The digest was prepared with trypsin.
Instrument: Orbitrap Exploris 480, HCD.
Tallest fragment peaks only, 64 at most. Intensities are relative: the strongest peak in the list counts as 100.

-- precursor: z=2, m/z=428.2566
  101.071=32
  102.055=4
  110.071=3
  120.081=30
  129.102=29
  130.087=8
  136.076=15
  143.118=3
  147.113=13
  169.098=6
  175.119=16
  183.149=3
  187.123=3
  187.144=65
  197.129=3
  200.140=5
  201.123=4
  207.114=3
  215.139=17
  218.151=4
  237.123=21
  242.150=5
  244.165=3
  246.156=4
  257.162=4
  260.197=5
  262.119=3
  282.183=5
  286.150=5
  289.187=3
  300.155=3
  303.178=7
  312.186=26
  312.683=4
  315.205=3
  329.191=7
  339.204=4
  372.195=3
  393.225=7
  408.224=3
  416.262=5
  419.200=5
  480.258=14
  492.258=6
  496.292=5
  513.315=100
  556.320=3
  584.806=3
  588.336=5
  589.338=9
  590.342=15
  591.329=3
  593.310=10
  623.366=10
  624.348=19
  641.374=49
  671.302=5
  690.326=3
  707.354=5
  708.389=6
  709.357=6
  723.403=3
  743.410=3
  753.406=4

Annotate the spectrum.
175.119 -> y1 +R, 303.178 -> y2 +Q, 416.262 -> y3 +L, 513.315 -> y4 +P, 257.162 -> y4^2+, 641.374 -> y5 +Q, 215.139 -> b2 +TL, 286.150 -> y2-NH3, 496.292 -> y4-NH3, 624.348 -> y5-NH3, 197.129 -> b2-H2O, 187.144 -> a2, 315.205 -> a3, 242.150 -> int LQ, 339.204 -> int LQP, 101.071 -> immonium Q

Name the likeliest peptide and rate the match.
#1 TLQPLQR (prob. 0.99)

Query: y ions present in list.
y1, y2, y3, y4 and y5.

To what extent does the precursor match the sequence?
By calculation the m/z is 428.2560, which means an error of +1.5 ppm.

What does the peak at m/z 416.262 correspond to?
m/z 416.262 corresponds to y3, i.e. the last 3 residues (LQR), charge 1+.